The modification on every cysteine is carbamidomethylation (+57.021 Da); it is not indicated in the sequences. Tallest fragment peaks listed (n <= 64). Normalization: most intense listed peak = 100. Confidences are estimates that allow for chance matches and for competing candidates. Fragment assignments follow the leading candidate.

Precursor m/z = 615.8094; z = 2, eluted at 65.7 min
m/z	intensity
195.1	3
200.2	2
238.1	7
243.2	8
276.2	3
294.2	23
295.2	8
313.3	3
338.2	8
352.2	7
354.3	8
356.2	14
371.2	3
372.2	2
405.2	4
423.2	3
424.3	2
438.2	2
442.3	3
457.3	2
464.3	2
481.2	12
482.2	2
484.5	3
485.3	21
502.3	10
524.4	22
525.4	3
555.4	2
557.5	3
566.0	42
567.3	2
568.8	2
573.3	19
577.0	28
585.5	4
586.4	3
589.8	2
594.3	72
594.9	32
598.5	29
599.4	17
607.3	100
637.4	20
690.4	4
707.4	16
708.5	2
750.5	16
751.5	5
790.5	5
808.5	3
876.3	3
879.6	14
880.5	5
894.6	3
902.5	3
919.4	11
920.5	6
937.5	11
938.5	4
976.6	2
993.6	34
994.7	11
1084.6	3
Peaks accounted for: 294.2: y(2) +FK; 423.2: y(3) +E; 524.4: y(4) +T; 637.4: y(5) +I; 750.5: y(6) +I; 879.6: y(7) +E; 993.6: y(8) +N; 566.0: y(9)++ +H; 238.1: b(2) +[Carbamyl]-GH; 352.2: b(3) +N; 481.2: b(4) +E; 594.3: b(5) +I; 707.4: b(6) +I; 354.3: b(6)++; 808.5: b(7) +T; 937.5: b(8) +E; 1084.6: b(9) +F; 276.2: y(2)-H2O; 976.6: y(8)-NH3; 464.3: b(4)-NH3; 690.4: b(6)-NH3; 790.5: b(7)-H2O; 919.4: b(8)-H2O; 482.2: b(4) iso1; 525.4: y(4) iso1; 708.5: b(6) iso1; 751.5: y(6) iso1; 880.5: y(7) iso1; 938.5: b(8) iso1; 994.7: y(8) iso1
Candidate sequences:
1. [Carbamyl]-GHNEIITEFK (prob. 85%)
Calculated monoisotopic mass: 1229.6041 Da | Precursor mass error: +0.2 ppm | Explained intensity: 51% | Bonds covered: 9 of 9 | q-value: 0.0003 | Measured neutral mass: 1229.604 Da | Residues whose order the peaks leave open: none

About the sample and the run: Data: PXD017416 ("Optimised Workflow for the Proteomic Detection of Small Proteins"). The sample derives from Bacillus subtilis subsp. subtilis str. 168. Recorded for this sample: strain: 168 trp+; material: cells; extract: Lys-C digest; method: LTQ Orbitrap Elite, CID. Fragmentation by CID. Fragments were measured at unit resolution, so match them within 0.5 m/z.